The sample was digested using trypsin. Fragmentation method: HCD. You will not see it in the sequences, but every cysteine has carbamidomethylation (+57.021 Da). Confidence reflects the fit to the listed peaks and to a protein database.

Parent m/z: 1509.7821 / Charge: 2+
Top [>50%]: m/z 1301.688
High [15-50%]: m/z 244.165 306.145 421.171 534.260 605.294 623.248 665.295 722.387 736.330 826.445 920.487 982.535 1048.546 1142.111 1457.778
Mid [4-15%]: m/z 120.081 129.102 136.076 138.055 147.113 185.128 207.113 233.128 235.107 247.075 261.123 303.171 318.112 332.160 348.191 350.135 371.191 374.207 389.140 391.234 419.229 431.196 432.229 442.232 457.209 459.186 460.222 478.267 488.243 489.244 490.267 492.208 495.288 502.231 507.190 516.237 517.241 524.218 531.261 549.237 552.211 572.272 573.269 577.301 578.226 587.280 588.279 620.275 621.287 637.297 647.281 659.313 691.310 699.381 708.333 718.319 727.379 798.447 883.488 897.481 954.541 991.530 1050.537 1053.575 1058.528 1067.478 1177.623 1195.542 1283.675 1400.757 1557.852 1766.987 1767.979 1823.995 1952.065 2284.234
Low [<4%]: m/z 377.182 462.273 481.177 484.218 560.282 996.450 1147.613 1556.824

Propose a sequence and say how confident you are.
MDAYALAPYAGAGPLVGVPGVGAPTPFSFPK, probability 99%

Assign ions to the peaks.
[(147.113, "y1"), (244.165, "y2"), (391.234, "y3"), (478.267, "y4"), (722.387, "y6"), (920.487, "y8"), (991.530, "y9"), (1048.546, "y10"), (1147.613, "y11"), (1301.688, "y13"), (1400.757, "y14"), (1457.778, "y15"), (1766.987, "y18"), (1823.995, "y19"), (1952.065, "y21"), (1142.111, "y24^2"), (1177.623, "y25^2"), (247.075, "b2"), (318.112, "b3"), (481.177, "b4"), (552.211, "b5"), (665.295, "b6"), (736.330, "b7"), (996.450, "b9"), (1067.478, "b10"), (1195.542, "b12"), (129.102, "y1-18"), (374.207, "y3-17"), (1283.675, "y13-18"), (647.281, "b6-18"), (718.319, "b7-18"), (524.218, "a5"), (637.297, "a6"), (185.128, "int(AL)"), (207.113, "int(AY-28)"), (233.128, "int(PY-28)"), (235.107, "int(AY)"), (261.123, "int(PY)"), (306.145, "int(AYA)"), (332.160, "int(APY)"), (348.191, "int(YAL)"), (350.135, "int(DAY)"), (419.229, "int(AYAL)"), (421.171, "int(DAYA)"), (460.222, "int(PYAGA)"), (517.241, "int(PYAGAG)"), (120.081, "Imm-F"), (136.076, "Imm-Y"), (1767.979, "y18+i")]

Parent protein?
Protein FAM83H (FAM83H, Q6ZRV2), residues 294 to 324.

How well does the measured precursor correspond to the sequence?
That is an error of +4.5 ppm, since the calculated m/z is 1509.7753.

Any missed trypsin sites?
Missed sites: 0.